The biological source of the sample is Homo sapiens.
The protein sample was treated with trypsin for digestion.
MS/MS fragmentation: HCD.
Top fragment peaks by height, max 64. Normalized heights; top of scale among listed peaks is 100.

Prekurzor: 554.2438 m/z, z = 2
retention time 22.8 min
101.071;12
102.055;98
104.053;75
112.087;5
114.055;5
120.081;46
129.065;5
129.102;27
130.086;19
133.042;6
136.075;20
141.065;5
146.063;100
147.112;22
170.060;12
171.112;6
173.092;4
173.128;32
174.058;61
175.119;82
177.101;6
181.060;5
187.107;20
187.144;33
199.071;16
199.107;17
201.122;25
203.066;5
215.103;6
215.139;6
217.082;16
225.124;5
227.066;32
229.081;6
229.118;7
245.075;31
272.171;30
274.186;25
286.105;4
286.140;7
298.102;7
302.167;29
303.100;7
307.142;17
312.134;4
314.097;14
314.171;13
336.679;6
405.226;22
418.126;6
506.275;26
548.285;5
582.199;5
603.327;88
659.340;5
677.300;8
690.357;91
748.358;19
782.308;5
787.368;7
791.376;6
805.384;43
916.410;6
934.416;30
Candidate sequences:
1) [Acetyl]-MEDSPTMVR [secure]
Modified residues: acetylation on the N-terminus | Formula: C44H74N12O17S2 | Monoisotopic mass: 1106.4736 Da | Organism: Homo sapiens | Measured neutral mass: 1106.473 Da | Residues whose order the peaks leave open: none
Ion assignments: y1 at 175.12 | y2 at 274.19 | y3 at 405.23 | y4 at 506.28 | y5 at 603.33 | y5(2+) at 302.17 | y6 at 690.36 | y7 at 805.38 | b1 at 174.06 | b2 at 303.10 | b3 at 418.13 | y6-18(2+) at 336.68 | y7-18 at 787.37 | y8-18 at 916.41 | a1 at 146.06 | PT-28 internal at 171.11 | PT internal at 199.11 | DS internal at 203.07 | ED-28 internal at 217.08 | ED-18 internal at 227.07 | ED internal at 245.08 | SPT internal at 286.14 | immonium E at 102.06 | immonium M at 104.05 | immonium R-17 at 112.09